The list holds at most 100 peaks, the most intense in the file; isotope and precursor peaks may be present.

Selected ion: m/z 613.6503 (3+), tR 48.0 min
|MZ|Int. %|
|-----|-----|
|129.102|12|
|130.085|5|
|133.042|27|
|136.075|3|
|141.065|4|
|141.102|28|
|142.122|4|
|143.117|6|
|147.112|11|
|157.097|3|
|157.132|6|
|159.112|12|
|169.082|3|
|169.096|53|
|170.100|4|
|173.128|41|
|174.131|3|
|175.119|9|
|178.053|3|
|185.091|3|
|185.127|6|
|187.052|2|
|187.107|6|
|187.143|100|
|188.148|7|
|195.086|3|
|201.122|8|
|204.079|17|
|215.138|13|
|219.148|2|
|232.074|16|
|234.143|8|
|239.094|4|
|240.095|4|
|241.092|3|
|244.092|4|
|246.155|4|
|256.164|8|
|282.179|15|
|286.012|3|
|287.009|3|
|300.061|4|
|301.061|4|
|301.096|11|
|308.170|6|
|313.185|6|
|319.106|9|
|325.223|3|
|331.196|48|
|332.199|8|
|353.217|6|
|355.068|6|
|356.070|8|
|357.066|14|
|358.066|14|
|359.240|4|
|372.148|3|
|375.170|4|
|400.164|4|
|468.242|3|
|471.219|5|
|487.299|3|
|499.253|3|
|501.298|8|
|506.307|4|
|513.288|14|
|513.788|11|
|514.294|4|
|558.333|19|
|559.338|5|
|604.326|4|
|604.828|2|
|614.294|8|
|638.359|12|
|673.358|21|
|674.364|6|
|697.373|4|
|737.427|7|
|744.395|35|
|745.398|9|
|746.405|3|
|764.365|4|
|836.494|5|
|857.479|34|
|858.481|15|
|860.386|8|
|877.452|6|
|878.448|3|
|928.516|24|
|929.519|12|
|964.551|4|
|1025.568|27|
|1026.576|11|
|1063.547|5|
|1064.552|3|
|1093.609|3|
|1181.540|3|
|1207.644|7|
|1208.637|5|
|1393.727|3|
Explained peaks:
147.11,y1
234.14,y2
331.20,y3
501.30,y5
638.36,y6
737.43,y7
836.49,y8
964.55,y9
1207.64,y11
604.33,y11^2
1393.73,y13
697.37,y13^2
215.14,b2
375.17,b3
129.10,y1-H2O
130.09,y1-NH3
313.19,y3-H2O
157.10,y3-H2O^2
187.14,a2
301.10,int. C[+57.0215]AS-H2O
308.17,int. HGI
319.11,int. C[+57.0215]AS
372.15,int. NEQ
471.22,int. VNEQ
133.04,imm C(cam)
188.15,a2 isotope
332.20,y3 isotope
604.83,y11^2 isotope
1208.64,y11 isotope
Potential peptides:
  TLC[+57.0215]ASVNEQVVHGIPSK (high)
Mods: carbamidomethylation on C3
Organism: Nitrospira moscoviensis

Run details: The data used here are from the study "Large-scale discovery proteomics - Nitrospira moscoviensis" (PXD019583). Sample source (organism): Nitrospira moscoviensis. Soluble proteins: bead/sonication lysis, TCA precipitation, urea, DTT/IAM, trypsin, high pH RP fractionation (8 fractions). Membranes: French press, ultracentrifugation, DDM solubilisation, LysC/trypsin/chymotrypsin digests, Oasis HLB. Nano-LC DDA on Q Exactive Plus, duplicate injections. The sample: run type: fraction series; strain: M-1; genome: NZ_CP011801.1; material: cells; medium: NOB mineral salts medium with nitrite; setting: membrane bioreactor, steady state; extract: soluble protein fraction, high pH reversed-phase fractionated; fraction: high pH fraction 4. Protease used: trypsin.